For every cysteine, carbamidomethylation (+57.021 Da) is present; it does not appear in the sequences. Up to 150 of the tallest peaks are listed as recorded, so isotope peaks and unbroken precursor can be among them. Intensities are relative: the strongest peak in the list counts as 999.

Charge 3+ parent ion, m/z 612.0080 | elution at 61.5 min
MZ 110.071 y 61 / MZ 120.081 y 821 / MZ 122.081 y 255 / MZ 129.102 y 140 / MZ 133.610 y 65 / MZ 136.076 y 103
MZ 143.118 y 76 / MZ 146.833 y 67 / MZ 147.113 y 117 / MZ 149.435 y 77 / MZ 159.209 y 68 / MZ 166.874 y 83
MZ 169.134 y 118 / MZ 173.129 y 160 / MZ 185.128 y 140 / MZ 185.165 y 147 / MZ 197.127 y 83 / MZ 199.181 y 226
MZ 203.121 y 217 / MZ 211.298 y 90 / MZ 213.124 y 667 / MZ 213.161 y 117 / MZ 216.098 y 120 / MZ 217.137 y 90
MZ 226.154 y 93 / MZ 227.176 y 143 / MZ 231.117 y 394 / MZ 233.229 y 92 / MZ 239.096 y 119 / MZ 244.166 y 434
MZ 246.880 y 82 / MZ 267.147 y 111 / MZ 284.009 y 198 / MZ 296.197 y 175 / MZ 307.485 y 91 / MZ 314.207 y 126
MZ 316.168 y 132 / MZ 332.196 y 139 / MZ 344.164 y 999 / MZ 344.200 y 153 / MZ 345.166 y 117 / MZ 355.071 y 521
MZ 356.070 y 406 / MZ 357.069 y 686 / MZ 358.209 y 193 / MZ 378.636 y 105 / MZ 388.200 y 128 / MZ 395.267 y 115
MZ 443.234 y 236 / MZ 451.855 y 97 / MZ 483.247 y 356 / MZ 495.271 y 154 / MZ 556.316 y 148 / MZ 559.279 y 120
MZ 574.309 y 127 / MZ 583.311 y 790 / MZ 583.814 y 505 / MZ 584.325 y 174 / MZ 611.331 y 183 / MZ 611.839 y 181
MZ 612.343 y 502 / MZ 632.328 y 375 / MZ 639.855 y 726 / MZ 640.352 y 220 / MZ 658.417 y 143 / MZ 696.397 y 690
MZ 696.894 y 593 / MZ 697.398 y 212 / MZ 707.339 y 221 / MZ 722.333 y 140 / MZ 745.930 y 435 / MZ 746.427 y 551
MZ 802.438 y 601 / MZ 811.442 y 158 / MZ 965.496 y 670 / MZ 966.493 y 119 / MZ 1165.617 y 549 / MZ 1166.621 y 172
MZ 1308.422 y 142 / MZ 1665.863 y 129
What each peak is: 147.113 -> y1+ +K; 244.166 -> y2+ +P; 358.209 -> y3+ +N; 495.271 -> y4+ +H; 632.328 -> y5+ +H; 802.438 -> y7+ +GL; 965.496 -> y8+ +Y; 483.247 -> y8++; 1165.617 -> y10+ +SI; 583.311 -> y10++; 639.855 -> y11++ +L; 696.397 -> y12++ +L; 745.930 -> y13++ +V; 811.442 -> y14++ +M; 213.124 -> b2+ +[Acetyl]-GI; 344.164 -> b3+ +M; 443.234 -> b4+ +V; 556.316 -> b5+ +L; 129.102 -> y1-H2O+; 226.154 -> y2-H2O+; 574.309 -> y10-H2O++; 185.128 -> a2+; 316.168 -> a3+; 185.165 -> internal-VL-CO; 199.181 -> internal-LL-CO; 203.121 -> internal-MV-CO; 213.161 -> internal-VL; 227.176 -> internal-LL; 231.117 -> internal-MV; 296.197 -> internal-LLS-H2O; 314.207 -> internal-LLS; 344.200 -> internal-IMV; 110.071 -> imm H; 136.076 -> imm Y; 345.166 -> b3+ isotope; 583.814 -> y10++ isotope; 640.352 -> y11++ isotope; 696.894 -> y12++ isotope; 697.398 -> y12++ 2nd isotope; 746.427 -> y13++ isotope; 966.493 -> y8+ isotope; 1166.621 -> y10+ isotope
Call: [Acetyl]-GIMVLLSIYGLHHNPK (very high)
Modified residues: acetylation on the N-terminus
Theoretical neutral mass: 1832.9971 Da
Observed mass: 1833.002 Da
Order not shown by the fragments: G1-I2, S7-I8, G10-L11

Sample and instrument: Taxonomy: Homo sapiens. Enzymatic digestion was performed using trypsin. Fragmentation method: HCD.